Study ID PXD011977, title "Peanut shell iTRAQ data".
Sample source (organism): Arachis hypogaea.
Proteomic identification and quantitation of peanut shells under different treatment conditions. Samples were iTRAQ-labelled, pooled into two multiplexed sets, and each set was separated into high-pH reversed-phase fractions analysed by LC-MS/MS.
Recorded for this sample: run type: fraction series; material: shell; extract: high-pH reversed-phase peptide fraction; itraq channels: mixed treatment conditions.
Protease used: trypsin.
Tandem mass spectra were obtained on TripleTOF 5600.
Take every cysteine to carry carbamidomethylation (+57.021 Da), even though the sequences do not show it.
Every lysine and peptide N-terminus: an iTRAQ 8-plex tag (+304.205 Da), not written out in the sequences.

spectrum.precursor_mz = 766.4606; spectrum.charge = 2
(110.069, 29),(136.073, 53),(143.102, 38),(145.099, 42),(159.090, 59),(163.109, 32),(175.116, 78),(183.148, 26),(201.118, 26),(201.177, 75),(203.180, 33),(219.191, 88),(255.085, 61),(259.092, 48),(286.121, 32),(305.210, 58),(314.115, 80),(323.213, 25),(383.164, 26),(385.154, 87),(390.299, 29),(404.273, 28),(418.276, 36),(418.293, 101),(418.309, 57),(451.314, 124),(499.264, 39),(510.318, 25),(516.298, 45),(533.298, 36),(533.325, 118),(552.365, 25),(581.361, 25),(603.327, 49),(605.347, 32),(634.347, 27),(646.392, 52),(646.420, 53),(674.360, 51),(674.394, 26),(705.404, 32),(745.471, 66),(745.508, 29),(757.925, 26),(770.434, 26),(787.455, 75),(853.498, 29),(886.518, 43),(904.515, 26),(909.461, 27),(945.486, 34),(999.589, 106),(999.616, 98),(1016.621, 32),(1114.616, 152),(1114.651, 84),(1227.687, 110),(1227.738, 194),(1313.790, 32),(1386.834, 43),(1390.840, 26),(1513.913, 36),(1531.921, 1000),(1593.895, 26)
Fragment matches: 175.116 is y1 +R; 516.298 is y4 +PLM; 603.327 is y5 +S; 674.360 is y6 +A; 787.455 is y7 +I; 886.518 is y8 +V; 999.589 is y9 +L; 1114.616 is y10 +D; 418.293 is b1 +I; 533.325 is b2 +D; 646.420 is b3 +L; 745.471 is b4 +V; 1016.621 is b7 +IAS; 499.264 is y4-17; 770.434 is y7-17; 390.299 is a1; 305.210 is cleaved tag
Candidates:
- IDLVIASPLMR (very high, 99%)
Modifications: only the fixed ones
Chemical formula: C62[13C]7H122N17[15N]O18S
Error: -2.9 ppm
Cleavages seen: 8 of 10
Observed mass: 1530.907 Da